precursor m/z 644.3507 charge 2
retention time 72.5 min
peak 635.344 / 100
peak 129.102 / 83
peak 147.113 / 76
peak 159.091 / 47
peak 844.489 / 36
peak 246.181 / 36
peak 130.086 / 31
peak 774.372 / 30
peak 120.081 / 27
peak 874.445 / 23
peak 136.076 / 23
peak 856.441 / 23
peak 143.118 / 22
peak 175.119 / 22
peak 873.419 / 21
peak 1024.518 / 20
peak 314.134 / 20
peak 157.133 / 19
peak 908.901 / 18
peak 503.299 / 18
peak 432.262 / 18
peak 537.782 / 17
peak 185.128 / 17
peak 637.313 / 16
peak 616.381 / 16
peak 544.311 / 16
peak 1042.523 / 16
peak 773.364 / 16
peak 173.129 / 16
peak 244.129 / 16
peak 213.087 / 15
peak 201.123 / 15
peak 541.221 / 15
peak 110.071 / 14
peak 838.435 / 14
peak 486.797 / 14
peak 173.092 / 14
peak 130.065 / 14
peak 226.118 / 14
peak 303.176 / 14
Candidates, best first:
1. EADKDIIAWVK	near certain
Mods: none
Molecular formula: C59H94N14O18
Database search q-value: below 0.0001
Measured neutral mass: 1286.687 Da
Residues the ladder does not order: E1-A2, D5-I6
Peak identities: precursor-H2O²⁺ = 635.34 | y1-H2O = 129.10 | y1 = 147.11 | immonium W = 159.09 | y7 = 844.49 | y2 = 246.18 | y1-NH3 = 130.09 | b8 = 856.44 | b9-H2O = 1024.52 | int(IA-CO) = 157.13 | y4 = 503.30 | y3 = 432.26 | int(IA) = 185.13 | y5 = 616.38 | y9²⁺ = 544.31 | b9 = 1042.52 | int(DK) = 244.13 | b5-H2O = 541.22 | b8-H2O = 838.44 | y8²⁺ = 486.80 | a2 = 173.09

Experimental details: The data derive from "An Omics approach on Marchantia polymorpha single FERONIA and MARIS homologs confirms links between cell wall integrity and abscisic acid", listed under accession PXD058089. Source organism: Marchantia polymorpha. Recorded for this sample: run type: fraction series; material: thallus with rhizoids; pooled conditions: Tak-1, Tak-2, Mpfer-1, Mpmri-1; extract: strong cation exchange fractionation; fraction: SCX fraction 8. Proteolysis was carried out with trypsin. Tandem mass spectra were obtained on Q Exactive Plus by means of HCD fragmentation.